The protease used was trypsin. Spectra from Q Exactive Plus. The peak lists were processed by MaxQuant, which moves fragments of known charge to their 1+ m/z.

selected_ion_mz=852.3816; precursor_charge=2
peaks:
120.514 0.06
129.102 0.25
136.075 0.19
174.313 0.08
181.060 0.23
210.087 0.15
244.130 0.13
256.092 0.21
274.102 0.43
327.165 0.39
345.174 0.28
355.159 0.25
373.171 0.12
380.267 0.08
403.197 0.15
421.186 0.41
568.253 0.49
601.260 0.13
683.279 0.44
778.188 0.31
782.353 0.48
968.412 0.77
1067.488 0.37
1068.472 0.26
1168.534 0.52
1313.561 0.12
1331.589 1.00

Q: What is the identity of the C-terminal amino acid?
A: That is lysine (K).

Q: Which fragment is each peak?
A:
129.102: y1-H2O+
136.075: immonium Y
244.130: SGV internal
256.092: b3-H2O+
274.102: b3+
345.174: a4+
355.159: b4-H2O+
373.171: b4+
421.186: y4+
568.253: y5+
683.279: y6+
782.353: y7+
968.412: y8+
1067.488: y9+
1168.534: y10+
1331.589: y11+

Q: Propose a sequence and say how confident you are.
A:
1) ESGVYTVE[Carbamidomethyl]VDFGGC[Carbamidomethyl]K, probability 0.90